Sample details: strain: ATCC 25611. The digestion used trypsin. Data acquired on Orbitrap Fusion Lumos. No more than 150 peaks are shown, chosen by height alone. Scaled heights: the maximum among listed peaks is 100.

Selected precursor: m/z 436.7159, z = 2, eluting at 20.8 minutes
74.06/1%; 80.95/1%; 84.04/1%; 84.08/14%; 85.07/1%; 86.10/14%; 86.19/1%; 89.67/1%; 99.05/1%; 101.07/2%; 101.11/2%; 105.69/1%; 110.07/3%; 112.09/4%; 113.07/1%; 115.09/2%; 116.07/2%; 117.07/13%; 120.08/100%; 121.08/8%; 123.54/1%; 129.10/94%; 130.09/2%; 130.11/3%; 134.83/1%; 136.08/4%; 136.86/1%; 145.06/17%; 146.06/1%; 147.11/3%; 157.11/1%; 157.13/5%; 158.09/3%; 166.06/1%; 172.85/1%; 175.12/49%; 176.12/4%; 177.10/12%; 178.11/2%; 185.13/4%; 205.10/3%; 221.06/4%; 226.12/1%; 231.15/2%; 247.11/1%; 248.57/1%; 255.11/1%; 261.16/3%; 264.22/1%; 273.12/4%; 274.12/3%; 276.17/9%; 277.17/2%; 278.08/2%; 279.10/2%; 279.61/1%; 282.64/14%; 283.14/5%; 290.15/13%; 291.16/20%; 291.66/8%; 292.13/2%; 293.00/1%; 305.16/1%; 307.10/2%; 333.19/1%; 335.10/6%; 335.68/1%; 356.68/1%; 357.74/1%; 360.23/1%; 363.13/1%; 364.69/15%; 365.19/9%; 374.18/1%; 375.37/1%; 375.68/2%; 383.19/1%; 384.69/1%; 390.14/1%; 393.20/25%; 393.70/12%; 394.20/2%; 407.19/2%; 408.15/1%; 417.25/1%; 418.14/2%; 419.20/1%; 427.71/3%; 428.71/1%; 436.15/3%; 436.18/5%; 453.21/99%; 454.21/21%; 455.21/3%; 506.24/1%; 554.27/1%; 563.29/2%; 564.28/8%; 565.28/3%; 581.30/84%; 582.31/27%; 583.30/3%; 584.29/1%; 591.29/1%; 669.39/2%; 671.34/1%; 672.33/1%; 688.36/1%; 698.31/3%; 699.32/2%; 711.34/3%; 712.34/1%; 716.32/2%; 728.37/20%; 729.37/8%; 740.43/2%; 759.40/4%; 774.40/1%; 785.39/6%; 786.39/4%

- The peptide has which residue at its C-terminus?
  It is arginine (R).

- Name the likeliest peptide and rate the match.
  {"SGFKYDR": "99%"}

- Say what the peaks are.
  175.12 = y1+ | 290.15 = y2+ | 453.21 = y3+ | 581.30 = y4+ | 291.16 = y4++ | 728.37 = y5+ | 364.69 = y5++ | 785.39 = y6+ | 393.20 = y6++ | 145.06 = b2+ | 292.13 = b3+ | 698.31 = b6+ | 157.11 = y1-H2O+ | 158.09 = y1-NH3+ | 273.12 = y2-NH3+ | 563.29 = y4-H2O+ | 564.28 = y4-NH3+ | 282.64 = y4-NH3++ | 711.34 = y5-NH3+ | 384.69 = y6-NH3++ | 274.12 = b3-H2O+ | 117.07 = a2+ | 427.71 = precursor-H2O++ | 177.10 = internal GF-CO | 205.10 = internal GF | 276.17 = internal FK | 279.10 = internal YD | 333.19 = internal GFK | 407.19 = internal KYD | 84.08 = imm(K-NH3) | 101.11 = imm(K) | 112.09 = imm(R-NH3) | 120.08 = imm(F) | 136.08 = imm(Y) | 121.08 = imm(F) iso1 | 146.06 = b2+ iso1 | 176.12 = y1+ iso1 | 178.11 = internal GF-CO iso1 | 277.17 = internal FK iso1 | 283.14 = y4-NH3++ iso1 | 291.66 = y4++ iso1 | 365.19 = y5++ iso1 | 393.70 = y6++ iso1 | 394.20 = y6++ iso2 | 454.21 = y3+ iso1 | 455.21 = y3+ iso2 | 565.28 = y4-NH3+ iso1 | 582.31 = y4+ iso1 | 699.32 = b6+ iso1 | 729.37 = y5+ iso1 | 786.39 = y6+ iso1

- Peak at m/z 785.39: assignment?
  At m/z 785.39: y6+, corresponding to the last 6 residues (GFKYDR), charge 1+.

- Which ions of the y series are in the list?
  y1, y2, y3, y4, y5 and y6.

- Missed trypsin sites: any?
  Number missed: 1, directly after K4.